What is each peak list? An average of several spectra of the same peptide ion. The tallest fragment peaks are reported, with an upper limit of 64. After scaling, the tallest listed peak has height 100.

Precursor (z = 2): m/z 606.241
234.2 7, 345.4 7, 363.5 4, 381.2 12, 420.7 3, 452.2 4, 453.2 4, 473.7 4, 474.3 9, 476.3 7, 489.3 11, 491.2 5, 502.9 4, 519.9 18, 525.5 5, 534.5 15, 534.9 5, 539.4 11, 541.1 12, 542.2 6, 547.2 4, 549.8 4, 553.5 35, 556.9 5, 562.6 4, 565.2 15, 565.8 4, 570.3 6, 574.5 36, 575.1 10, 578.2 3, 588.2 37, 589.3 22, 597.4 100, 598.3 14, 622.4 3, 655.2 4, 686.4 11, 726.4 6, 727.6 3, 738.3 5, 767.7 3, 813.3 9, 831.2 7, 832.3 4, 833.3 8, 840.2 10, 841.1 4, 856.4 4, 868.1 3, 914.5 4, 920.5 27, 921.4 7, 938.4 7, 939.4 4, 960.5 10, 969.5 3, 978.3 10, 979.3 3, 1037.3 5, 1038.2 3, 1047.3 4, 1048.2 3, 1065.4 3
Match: SGM(+15.99)SM(+15.99)M(+15.99)SAFSK
Chance of being right: 99%
Also possible: nothing close
Mods: oxidation on M3, oxidation on M5 and oxidation on M6
Formula: C47H78N12O19S3
Calculated mass: 1210.4668 Da
Explained intensity: 40%
Taxon: Schizosaccharomyces pombe
Order not shown by the fragments: S1-G2
Ions assigned:
234.2: y2
381.2: y3
452.2: y4
539.4: y5
686.4: y6
833.3: y7
920.5: y8
534.5: y9++
831.2: b8
978.3: b9
1065.4: b10
655.2: b6-H2O
813.3: b8-H2O
960.5: b9-H2O
597.4: precursor-H2O++
832.3: b8 M+1
921.4: y8 M+1
979.3: b9 M+1

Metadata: Origin (species): Schizosaccharomyces pombe. The fragmentation method was CID. Fragment m/z values are accurate only to about 0.5.